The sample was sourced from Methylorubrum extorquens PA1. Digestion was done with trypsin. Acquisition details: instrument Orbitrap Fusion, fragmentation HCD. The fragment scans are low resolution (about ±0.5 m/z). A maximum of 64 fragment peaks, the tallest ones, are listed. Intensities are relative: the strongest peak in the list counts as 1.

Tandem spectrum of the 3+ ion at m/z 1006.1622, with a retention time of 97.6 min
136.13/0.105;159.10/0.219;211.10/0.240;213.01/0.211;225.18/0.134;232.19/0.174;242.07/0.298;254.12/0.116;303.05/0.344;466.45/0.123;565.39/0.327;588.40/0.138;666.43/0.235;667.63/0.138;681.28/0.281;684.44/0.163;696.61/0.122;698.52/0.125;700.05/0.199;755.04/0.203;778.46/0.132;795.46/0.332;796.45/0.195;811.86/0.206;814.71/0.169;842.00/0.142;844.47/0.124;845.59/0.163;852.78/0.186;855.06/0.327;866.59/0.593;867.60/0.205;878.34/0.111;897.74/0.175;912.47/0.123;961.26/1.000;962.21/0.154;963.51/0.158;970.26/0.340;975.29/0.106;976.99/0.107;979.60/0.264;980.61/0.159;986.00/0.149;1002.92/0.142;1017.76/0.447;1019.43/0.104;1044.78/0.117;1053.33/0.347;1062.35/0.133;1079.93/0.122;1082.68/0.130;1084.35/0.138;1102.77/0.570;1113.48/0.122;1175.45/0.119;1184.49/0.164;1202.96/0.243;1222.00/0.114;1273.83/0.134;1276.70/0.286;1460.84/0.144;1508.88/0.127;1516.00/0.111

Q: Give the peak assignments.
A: 232.19 y2 +GR | 303.05 y3 +A | 565.39 y5 +YV | 666.43 y6 +T | 795.46 y7 +E | 866.59 y8 +A | 979.60 y9 +L | 986.00 y17 2+ | 225.18 b2 +SH | 844.47 b8 | 466.45 b9 2+ +S | 588.40 b11 2+ +DE | 1460.84 b13 +WV | 970.26 b17 2+ | 1019.43 b18 2+ +V | 778.46 y7-NH3 | 961.26 b17-H2O 2+ | 1102.77 b20-H2O 2+ | 136.13 Imm-Y | 159.10 Imm-W | 796.45 y7 M+1 | 867.60 y8 M+1 | 980.61 y9 M+1

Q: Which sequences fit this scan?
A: SHPPQILASDEWVYGEEVLAETYVAGR
Certainty: 99%

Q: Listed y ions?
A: y2, y3, y5, y6, y7, y8, y9 and y17.

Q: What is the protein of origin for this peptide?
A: D-alanine--D-alanine ligase (ddl, A9VWV8), residues 153 to 179.

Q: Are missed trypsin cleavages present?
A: It has none.

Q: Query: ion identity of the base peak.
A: The ion b17-H2O 2+ gives the peak at m/z 961.26; it corresponds to the first 17 residues (SHPPQILASDEWVYGEE), charge 2+ after loss of water.